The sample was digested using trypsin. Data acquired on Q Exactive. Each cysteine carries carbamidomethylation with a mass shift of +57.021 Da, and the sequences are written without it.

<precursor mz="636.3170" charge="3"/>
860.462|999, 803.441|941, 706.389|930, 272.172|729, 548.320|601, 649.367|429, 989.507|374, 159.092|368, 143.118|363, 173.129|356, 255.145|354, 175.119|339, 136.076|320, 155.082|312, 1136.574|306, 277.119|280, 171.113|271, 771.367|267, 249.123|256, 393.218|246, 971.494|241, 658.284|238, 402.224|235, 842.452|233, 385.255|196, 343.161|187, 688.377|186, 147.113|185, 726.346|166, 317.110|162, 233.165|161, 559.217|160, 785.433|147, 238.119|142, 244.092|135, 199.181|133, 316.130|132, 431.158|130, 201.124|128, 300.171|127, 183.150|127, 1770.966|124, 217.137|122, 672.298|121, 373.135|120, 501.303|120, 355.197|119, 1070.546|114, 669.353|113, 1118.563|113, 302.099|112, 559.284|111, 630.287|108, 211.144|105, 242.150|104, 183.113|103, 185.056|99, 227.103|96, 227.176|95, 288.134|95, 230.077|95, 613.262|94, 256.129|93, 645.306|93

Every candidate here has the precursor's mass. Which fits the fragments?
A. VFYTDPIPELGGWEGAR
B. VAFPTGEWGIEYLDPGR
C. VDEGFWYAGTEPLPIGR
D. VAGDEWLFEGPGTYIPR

Best fit: D
The number of matched b and y ions is 1 for A, 2 for B, 1 for C and 15 for D.

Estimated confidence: firm
Assignments:
y8: 860.462
y7: 803.441
y6: 706.389
y2: 272.172
y4: 548.320
y5: 649.367
y9: 989.507
Imm-W: 159.092
a2: 143.118
y2-NH3: 255.145
y1: 175.119
Imm-Y: 136.076
GP internal: 155.082
y10: 1136.574
FE internal: 277.119
b2: 171.113
b7: 771.367
FE-CO internal: 249.123
y7-H2O²⁺: 393.218
y9-H2O: 971.494
b6: 658.284
y7²⁺: 402.224
y8-H2O: 842.452
y3: 385.255
b4: 343.161
y6-H2O: 688.377
y7-H2O: 785.433
PGT-H2O internal: 238.119
AGD internal: 244.092
EW internal: 316.130
DEW internal: 431.158
WL internal: 300.171
IP-CO internal: 183.150
AGDE internal: 373.135
y10-H2O: 1118.563
GDE internal: 302.099
a6: 630.287
IP internal: 211.144
EW-CO internal: 288.134
PGT internal: 256.129